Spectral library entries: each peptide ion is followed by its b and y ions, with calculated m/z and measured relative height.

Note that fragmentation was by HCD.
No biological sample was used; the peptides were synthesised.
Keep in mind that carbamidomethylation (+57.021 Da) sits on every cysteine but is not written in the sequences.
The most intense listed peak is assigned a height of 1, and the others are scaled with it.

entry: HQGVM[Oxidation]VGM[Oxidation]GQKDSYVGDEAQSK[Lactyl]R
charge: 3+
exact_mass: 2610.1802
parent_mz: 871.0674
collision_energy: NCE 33
m/z  Int.  ion
175.1190  0.19  y1
266.1248  0.42  b2
375.2350  0.05  y2
422.2146  0.13  b4
462.2671  0.11  y3
569.2501  0.06  b5
590.3256  0.06  y4
650.7923  0.11  b12^2+
661.3628  0.10  y5
668.3185  0.17  b6
725.3399  0.10  b7
777.8734  0.10  y13^2+
790.4053  0.36  y6
905.4323  0.13  y7
962.4537  1.00  y8
972.4418  0.06  y17^2+
1061.5222  0.39  y9
1224.5854  0.16  y10
1311.6176  0.32  y11
1426.6445  0.21  y12
1554.7394  0.09  y13
//

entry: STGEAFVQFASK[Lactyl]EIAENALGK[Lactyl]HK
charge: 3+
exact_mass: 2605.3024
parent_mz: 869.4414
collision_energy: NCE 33
m/z  Int.  ion
147.1128  0.06  y1
189.0870  0.33  b2
246.1084  0.10  b3
284.1717  0.34  y2
375.1510  0.19  b4
420.2403  0.02  y7^2+
446.1881  0.12  b5
484.2878  0.12  y3
484.7616  0.01  y8^2+
520.2802  0.03  y9^2+
541.3093  0.55  y4
576.8222  0.03  y10^2+
593.2566  0.12  b6
641.3435  0.02  y11^2+
654.3933  0.27  y5
692.3250  0.06  b7
725.4304  0.21  y6
741.4016  0.05  y12^2+
784.9175  0.15  y13^2+
820.4361  0.16  y14^2+
839.4734  0.41  y7
893.9703  0.26  y15^2+
957.9996  0.21  y16^2+
967.4520  0.02  b9
968.5160  0.44  y8
1007.5338  0.19  y17^2+
1038.4891  0.02  b10
1039.5531  1.00  y9
1081.0680  0.12  y18^2+
1116.5865  0.06  y19^2+
1125.5211  0.02  b11
1152.6372  0.54  y10
1181.1079  0.01  y20^2+
1209.6187  0.06  y21^2+
1281.6797  0.54  y11
1454.6798  0.01  b13
1481.7958  0.18  y12
1568.8279  0.36  y13
1639.8650  0.22  y14
1786.9333  0.11  y15
1914.9919  0.03  y16
//

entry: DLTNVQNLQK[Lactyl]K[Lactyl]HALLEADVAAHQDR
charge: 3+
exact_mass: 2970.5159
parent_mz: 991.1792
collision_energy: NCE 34
m/z  Int.  ion
175.1190  0.90  y1
229.1183  0.93  b2
290.1459  0.07  y2
330.1660  0.41  b3
398.7067  0.06  y7^2+
418.2045  0.25  y3
444.2089  0.30  b4
543.2773  0.54  b5
555.2634  0.40  y4
556.2599  0.12  y10^2+
626.3005  0.34  y5
697.3376  0.60  y6
704.8626  0.09  y13^2+
773.3920  0.23  y14^2+
796.4060  0.71  y7
873.4501  0.30  y15^2+
898.4629  0.11  b8
911.4330  0.36  y8
973.5081  0.33  y16^2+
982.4701  0.59  y9
1037.5375  0.25  y17^2+
1094.0795  0.27  y18^2+
1111.5127  0.73  y10
1151.1010  0.54  y19^2+
1215.1302  0.44  y20^2+
1224.5967  1.00  y11
1264.6644  0.36  y21^2+
1321.6859  0.21  y22^2+
1337.6808  0.68  y12
1408.7179  0.68  y13
1545.7769  0.53  y14
1745.8929  0.20  y15
//

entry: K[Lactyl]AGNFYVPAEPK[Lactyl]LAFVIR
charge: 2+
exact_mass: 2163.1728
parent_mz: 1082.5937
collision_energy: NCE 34
m/z  Int.  ion
175.1190  0.04  y1
272.1605  0.04  b2
288.2030  0.02  y2
329.1819  0.03  b3
443.2249  0.04  b4
534.3398  0.02  y4
590.2933  0.06  b5
605.3770  0.02  y5
718.4610  0.01  y6
753.3566  0.02  b6
852.4250  0.02  b7
1015.6299  0.21  y8
1144.6725  0.02  y9
1215.7096  0.02  y10
1312.7623  1.00  y11
1411.8308  0.16  y12
1574.8940  0.10  y13
1721.9625  0.04  y14
1893.0269  0.01  y16
//

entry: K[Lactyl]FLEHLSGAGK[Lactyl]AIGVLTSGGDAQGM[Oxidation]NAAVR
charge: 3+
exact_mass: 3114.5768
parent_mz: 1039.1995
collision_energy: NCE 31
m/z  Int.  ion
175.1190  0.82  y1
274.1874  0.38  y2
345.2245  0.43  y3
348.1918  0.16  b2
364.1923  0.04  b5^2+
416.2616  0.09  y4
431.7136  0.01  y8^2+
467.2322  0.07  y9^2+
524.7457  0.04  y10^2+
528.2797  0.05  b9^2+
530.3045  0.25  y5
556.7904  0.03  b10^2+
581.7671  0.09  y12^2+
590.3184  0.03  b4
625.2831  0.18  y13^2+
656.8484  0.94  b11^2+
675.8069  0.12  y14^2+
677.3399  0.15  y6
692.3670  1.00  b12^2+
727.3774  0.13  b5
732.3490  0.15  y15^2+
734.3614  0.40  y7
748.9090  0.36  b13^2+
777.4197  0.79  b14^2+
781.8832  0.03  y16^2+
826.9540  0.23  b15^2+
840.4614  0.21  b6
862.4200  0.37  y8
866.9360  0.05  y18^2+
883.4960  0.09  b16^2+
902.4545  0.09  y19^2+
927.4935  0.12  b7
933.4571  0.41  y9
934.0198  0.10  b17^2+
977.5358  0.05  b18^2+
984.5149  0.12  b8
1002.5126  0.01  y20^2+
1031.0233  0.32  y21^2+
1034.5573  0.02  b20^2+
1055.5520  0.32  b9
1066.5419  0.01  y22^2+
1105.5055  0.37  y11
1112.5735  0.22  b10
1162.5270  0.87  y12
1249.5590  0.65  y13
1312.6896  0.24  b11
1350.6067  0.69  y14
1383.7267  0.32  b12
1384.7034  0.21  y28^2+
1463.6907  0.36  y15
1496.8108  0.31  b13
1553.8323  0.15  b14
1562.7592  0.08  y16
1619.7806  0.18  y17
1652.9006  0.12  b15
1732.8646  0.01  y18
1765.9847  0.01  b16
1867.0323  0.05  b17
//

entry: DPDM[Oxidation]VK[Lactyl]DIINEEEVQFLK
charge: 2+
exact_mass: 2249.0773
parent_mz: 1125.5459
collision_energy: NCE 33
m/z  Int.  ion
147.1128  0.19  y1
213.0870  0.26  b2
260.1969  0.21  y2
328.1139  0.62  b3
407.2653  0.27  y3
475.1493  1.00  b4
535.3239  0.40  y4
574.2177  0.52  b5
634.3923  0.24  y5
679.8109  0.05  b11^2+
763.4349  0.12  y6
774.3339  0.34  b6
889.3608  0.26  b7
892.4775  0.23  y7
1002.4448  0.22  b8
1021.5201  0.18  y8
1115.5289  0.13  b9
1135.5630  0.59  y9
1229.5718  0.06  b10
1248.6471  0.50  y10
1361.7311  0.26  y11
1476.7581  0.41  y12
1676.8741  0.35  y13
1775.9425  0.10  y14
//

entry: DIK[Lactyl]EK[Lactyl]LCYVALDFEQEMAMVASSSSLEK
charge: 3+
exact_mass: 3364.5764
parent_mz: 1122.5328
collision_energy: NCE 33
m/z  Int.  ion
147.1128  0.17  y1
229.1183  0.11  b2
276.1554  0.27  y2
389.2395  0.20  y3
429.2344  0.25  b3
476.2715  0.34  y4
558.2770  0.21  b4
563.3035  0.35  y5
650.3356  0.49  y6
737.3676  0.95  y7
758.3931  0.16  b5
808.4047  1.00  y8
871.4771  0.08  b6
1194.5710  0.04  b8
1402.1473  0.05  b23^2+
1497.6924  0.07  y14
//

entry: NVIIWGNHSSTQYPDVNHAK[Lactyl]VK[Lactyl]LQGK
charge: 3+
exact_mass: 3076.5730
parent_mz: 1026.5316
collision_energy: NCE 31
m/z  Int.  ion
147.1128  0.07  y1
204.1343  0.26  y2
214.1186  0.67  b2
327.2027  1.00  b3
332.1928  0.19  y3
440.2867  0.30  b4
445.2769  0.17  y4
576.8404  0.12  y9^2+
626.3661  0.08  b5
633.8619  0.05  y10^2+
645.3930  0.16  y5
669.3335  0.02  b12^2+
683.3875  0.15  b6
683.3961  0.15  y11^2+
744.4614  0.12  y6
750.8651  0.02  b13^2+
789.4359  0.19  y13^2+
797.4304  0.01  b7
870.9676  0.10  y14^2+
934.4894  0.15  b8
944.5775  0.11  y7
985.5207  0.05  y16^2+
1015.6146  0.11  y8
1021.5214  0.25  b9
1029.0367  0.03  y17^2+
1031.9901  0.03  b18^2+
1067.5087  0.03  b19^2+
1072.5527  0.05  y18^2+
1141.0822  0.09  y19^2+
1152.6736  0.07  y9
1167.5668  0.07  b20^2+
1198.1036  0.07  y20^2+
1209.6011  0.09  b11
1217.1010  0.09  b21^2+
1226.6144  0.31  y21^2+
1266.7164  0.06  y10
1317.1589  0.13  b22^2+
1319.6541  0.40  y22^2+
1337.6597  0.09  b12
1365.7849  0.01  y11
1373.7010  0.08  b23^2+
1376.1960  0.19  y23^2+
1432.7382  0.05  y24^2+
1437.7303  0.04  b24^2+
1466.2411  0.02  b25^2+
1480.8118  0.01  y12
1500.7230  0.09  b13
1577.8646  0.19  y13
1597.7758  0.01  b14
1712.8027  0.02  b15
1811.8711  0.01  b16
1925.9141  0.04  b17
//

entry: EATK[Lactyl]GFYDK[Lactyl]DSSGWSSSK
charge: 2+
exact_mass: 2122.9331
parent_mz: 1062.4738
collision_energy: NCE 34
m/z  Int.  ion
147.1128  0.15  y1
201.0870  0.30  b2
234.1448  0.39  y2
321.1768  0.41  y3
408.2089  1.00  y4
594.2882  0.30  y5
651.3097  0.46  y6
738.3417  0.39  y7
825.3737  0.60  y8
940.4007  0.52  y9
1140.5167  0.74  y10
1255.5437  0.63  y11
1418.6071  0.69  y12
1565.6754  0.20  y13
1622.6969  0.64  y14
//

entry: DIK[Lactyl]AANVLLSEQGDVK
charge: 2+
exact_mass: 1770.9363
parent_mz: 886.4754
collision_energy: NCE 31
m/z  Int.  ion
147.1128  0.17  y1
229.1183  0.21  b2
246.1812  0.25  y2
361.2082  0.09  y3
418.2296  0.23  y4
429.2344  1.00  b3
438.2271  0.01  y8^2+
500.2715  0.37  b4
546.2882  0.20  y5
571.3086  0.19  b5
675.3308  0.17  y6
677.8643  0.01  b12^2+
685.3515  0.07  b6
706.3750  0.01  b13^2+
762.3629  0.68  y7
772.4199  0.01  y14^2+
784.4199  0.27  b7
813.4227  0.01  b15^2+
828.9620  0.01  y15^2+
875.4469  0.46  y8
897.5040  0.06  b8
988.5309  0.75  y9
1010.5881  0.02  b9
1087.5994  0.24  y10
1201.6423  0.31  y11
1226.6627  0.01  b11
1272.6794  0.39  y12
1343.7166  0.37  y13
1411.7427  0.01  b13
1543.8326  0.06  y14
1625.8381  0.01  b15
//

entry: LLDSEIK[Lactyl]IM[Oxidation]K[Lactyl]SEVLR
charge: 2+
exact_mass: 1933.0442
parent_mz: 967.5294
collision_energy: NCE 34
m/z  Int.  ion
175.1190  0.77  y1
227.1754  0.52  b2
288.2030  0.32  y2
342.2024  0.44  b3
387.2714  0.34  y3
429.2344  0.18  b4
516.3140  0.27  y4
532.2944  0.74  y8^2+
558.2770  0.46  b5
603.3461  0.68  y5
803.4622  0.50  y6
871.4771  0.11  b7
950.4976  1.00  y7
1063.5817  0.76  y8
1263.6978  0.88  y9
1376.7817  0.26  y10
1707.8833  0.13  y13
//

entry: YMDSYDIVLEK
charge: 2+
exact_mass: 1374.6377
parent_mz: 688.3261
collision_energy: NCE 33
m/z  Int.  ion
147.1128  0.34  y1
276.1554  0.22  y2
295.1111  0.16  b2
389.2395  0.54  y3
410.1380  0.13  b3
488.3079  0.44  y4
497.1701  0.04  b4
601.3920  0.23  y5
716.4189  0.21  y6
775.2603  0.04  b6
879.4822  0.24  y7
966.5142  0.31  y8
1081.5411  1.00  y9
1212.5817  0.26  y10
//

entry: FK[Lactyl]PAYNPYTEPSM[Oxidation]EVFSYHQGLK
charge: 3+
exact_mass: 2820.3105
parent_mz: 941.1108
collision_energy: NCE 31
m/z  Int.  ion
147.1128  0.78  y1
159.1128  0.01  y3^2+
260.1969  0.25  y2
291.6715  0.03  y5^2+
317.2183  0.16  y3
348.1918  1.00  b2
445.2769  0.18  y4
445.7240  0.01  b7^2+
490.2534  0.05  y8^2+
516.2817  0.06  b4
582.3358  0.24  y5
604.3090  0.01  y10^2+
677.8267  0.03  y11^2+
679.3450  0.12  b5
745.3992  0.15  y6
769.8690  0.20  y13^2+
793.3879  0.22  b6
832.4312  0.28  y7
834.3903  0.05  y14^2+
890.4407  0.01  b7
966.4459  0.10  y16^2+
979.4996  0.47  y8
995.4506  0.01  b16^2+
1014.9722  0.21  y17^2+
1053.5040  0.05  b8
1071.9937  0.11  y18^2+
1078.5680  0.15  y9
1120.4983  0.03  b18^2+
1153.5254  0.06  y19^2+
1154.5516  0.02  b9
1189.0277  0.04  b19^2+
1189.0439  0.04  y20^2+
1207.6106  0.02  y10
1237.5703  0.11  y21^2+
1253.0570  0.02  b20^2+
1283.5942  0.03  b10
1354.6460  0.03  y11
1441.6780  0.03  y12
1538.7308  0.30  y13
1614.7145  0.01  b13
1667.7734  0.03  y14
1768.8210  0.06  y15
1931.8844  0.01  y16
//

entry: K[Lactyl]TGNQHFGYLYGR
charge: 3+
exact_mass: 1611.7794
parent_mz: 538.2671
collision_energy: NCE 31
m/z  Int.  ion
175.1190  0.31  y1
180.0999  0.01  b3^2+
198.1055  0.02  y3^2+
232.1404  0.16  y2
237.1214  0.01  b4^2+
254.6475  0.01  y4^2+
302.1711  0.21  b2
359.1925  0.09  b3
369.6801  0.26  b6^2+
395.2037  0.25  y3
438.2242  0.02  y7^2+
443.2143  0.08  b7^2+
471.7250  0.06  b8^2+
473.2354  0.11  b4
506.7536  0.28  y8^2+
508.2878  0.18  y4
553.2567  0.04  b9^2+
570.7829  0.09  y9^2+
601.2940  0.16  b5
609.7988  0.01  b10^2+
627.8044  0.05  y10^2+
656.3151  0.67  y11^2+
671.3511  0.15  y5
706.8389  0.70  y12^2+
728.3726  1.00  y6
738.3529  0.10  b6
875.4410  0.70  y7
885.4213  0.03  b7
942.4428  0.02  b8
1012.4999  0.21  y8
1105.5061  0.01  b9
1140.5585  0.05  y9
1218.5902  0.01  b10
//